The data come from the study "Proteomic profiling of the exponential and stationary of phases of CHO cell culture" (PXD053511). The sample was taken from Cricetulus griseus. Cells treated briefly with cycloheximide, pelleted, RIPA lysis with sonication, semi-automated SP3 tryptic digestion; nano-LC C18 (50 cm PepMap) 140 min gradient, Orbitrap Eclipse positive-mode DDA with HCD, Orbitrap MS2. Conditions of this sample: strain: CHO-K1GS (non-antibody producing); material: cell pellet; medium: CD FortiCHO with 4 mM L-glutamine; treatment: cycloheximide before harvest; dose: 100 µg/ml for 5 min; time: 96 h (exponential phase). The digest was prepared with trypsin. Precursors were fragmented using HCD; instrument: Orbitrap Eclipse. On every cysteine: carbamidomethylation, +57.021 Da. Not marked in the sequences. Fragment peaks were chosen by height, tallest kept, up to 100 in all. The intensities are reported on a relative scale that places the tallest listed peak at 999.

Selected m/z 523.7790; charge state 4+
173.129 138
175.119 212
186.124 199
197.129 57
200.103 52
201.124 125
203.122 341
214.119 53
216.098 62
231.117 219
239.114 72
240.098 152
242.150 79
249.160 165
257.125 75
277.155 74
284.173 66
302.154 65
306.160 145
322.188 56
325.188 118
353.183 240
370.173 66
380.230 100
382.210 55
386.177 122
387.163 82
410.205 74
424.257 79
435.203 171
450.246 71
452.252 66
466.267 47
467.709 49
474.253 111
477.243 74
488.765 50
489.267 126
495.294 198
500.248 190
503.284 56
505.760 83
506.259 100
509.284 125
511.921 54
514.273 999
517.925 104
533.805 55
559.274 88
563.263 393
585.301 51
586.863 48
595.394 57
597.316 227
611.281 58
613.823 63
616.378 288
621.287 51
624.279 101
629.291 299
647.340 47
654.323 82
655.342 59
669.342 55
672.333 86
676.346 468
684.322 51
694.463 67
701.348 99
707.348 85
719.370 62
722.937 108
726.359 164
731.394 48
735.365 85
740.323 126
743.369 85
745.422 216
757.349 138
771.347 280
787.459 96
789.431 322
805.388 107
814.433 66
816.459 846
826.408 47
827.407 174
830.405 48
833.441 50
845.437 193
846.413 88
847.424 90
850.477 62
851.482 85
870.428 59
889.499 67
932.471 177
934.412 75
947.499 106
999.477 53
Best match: GAGDAM[Oxidation]ESGKPGPVQVVLVHK - very likely
Molecular formula: C90H150N26O29S; Theoretical neutral mass: 2091.0783 Da; Precursor mass error: +4.1 ppm; Cleavages seen: 6 of 20; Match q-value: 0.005; Protein match: Atlastin GTPase 3 (Atl3, A0A8C2QK54); Location: 14-34
Peaks accounted for:
  284.173 y2
  595.394 y5
  694.463 y6
  586.863 y11^2
  722.937 y14^2
  787.459 y15^2